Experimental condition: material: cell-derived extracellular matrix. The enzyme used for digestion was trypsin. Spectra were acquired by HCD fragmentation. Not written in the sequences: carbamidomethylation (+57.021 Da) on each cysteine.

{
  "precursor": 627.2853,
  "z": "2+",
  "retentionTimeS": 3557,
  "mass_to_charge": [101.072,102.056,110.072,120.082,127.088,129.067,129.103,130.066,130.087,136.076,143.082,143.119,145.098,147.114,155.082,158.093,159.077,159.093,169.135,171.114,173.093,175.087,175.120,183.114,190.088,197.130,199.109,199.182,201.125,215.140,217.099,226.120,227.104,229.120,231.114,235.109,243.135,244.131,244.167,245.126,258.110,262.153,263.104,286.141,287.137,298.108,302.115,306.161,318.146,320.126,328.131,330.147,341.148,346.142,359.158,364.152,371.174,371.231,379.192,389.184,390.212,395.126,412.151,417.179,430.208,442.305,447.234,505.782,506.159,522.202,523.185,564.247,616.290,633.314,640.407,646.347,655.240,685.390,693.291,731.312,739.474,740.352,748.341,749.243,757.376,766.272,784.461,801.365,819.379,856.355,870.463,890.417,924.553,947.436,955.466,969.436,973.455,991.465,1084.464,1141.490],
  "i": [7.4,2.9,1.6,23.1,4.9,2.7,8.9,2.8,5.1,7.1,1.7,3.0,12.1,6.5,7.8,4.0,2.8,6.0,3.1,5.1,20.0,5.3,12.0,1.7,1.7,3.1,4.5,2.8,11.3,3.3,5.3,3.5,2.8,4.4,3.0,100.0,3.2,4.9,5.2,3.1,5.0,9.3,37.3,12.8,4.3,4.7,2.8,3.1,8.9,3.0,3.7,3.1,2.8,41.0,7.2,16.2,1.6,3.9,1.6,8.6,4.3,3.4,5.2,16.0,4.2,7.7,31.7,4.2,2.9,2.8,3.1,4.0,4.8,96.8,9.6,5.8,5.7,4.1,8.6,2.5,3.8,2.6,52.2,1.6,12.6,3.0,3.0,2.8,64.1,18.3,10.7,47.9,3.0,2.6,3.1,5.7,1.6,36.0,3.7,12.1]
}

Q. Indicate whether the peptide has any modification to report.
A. Yes, modified as follows: deamidation on N1.

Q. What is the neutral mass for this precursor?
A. With 1.00728 as the proton mass, (m/z − 1.00728) × 2 = 1252.556 Da.

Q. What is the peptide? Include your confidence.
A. N(+0.98)FTAADWGQSR (near certain)

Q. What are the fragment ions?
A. 175.120 -> y1 +R, 262.153 -> y2 +S, 390.212 -> y3 +Q, 447.234 -> y4 +G, 633.314 -> y5 +W, 748.341 -> y6 +D, 819.379 -> y7 +A, 890.417 -> y8 +A, 991.465 -> y9 +T, 263.104 -> b2 +N(+0.98)F, 364.152 -> b3 +T, 158.093 -> y1-NH3, 245.126 -> y2-NH3, 430.208 -> y4-NH3, 616.290 -> y5-NH3, 731.312 -> y6-NH3, 801.365 -> y7-H2O, 973.455 -> y9-H2O, 346.142 -> b3-H2O, 417.179 -> b4-H2O, 235.109 -> a2, 143.082 -> AA internal, 145.098 -> TA-CO internal, 155.082 -> TA-H2O internal, 173.093 -> TA internal, 226.120 -> TAA-H2O internal, 244.131 -> TAA internal, 258.110 -> AAD internal, 302.115 -> DW internal, 359.158 -> TAAD internal, 101.072 -> immonium Q, 120.082 -> immonium F, 159.093 -> immonium W

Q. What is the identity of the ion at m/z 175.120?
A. The ion y1 accounts for m/z 175.120: the last residue (R), charge 1+.

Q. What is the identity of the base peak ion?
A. m/z 235.109 is labelled a2, which refers to the first 2 residues (NF), charge 1+, minus CO.

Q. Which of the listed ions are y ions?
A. y1, y2, y3, y4, y5, y6, y7, y8 and y9.

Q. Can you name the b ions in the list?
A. b2 and b3.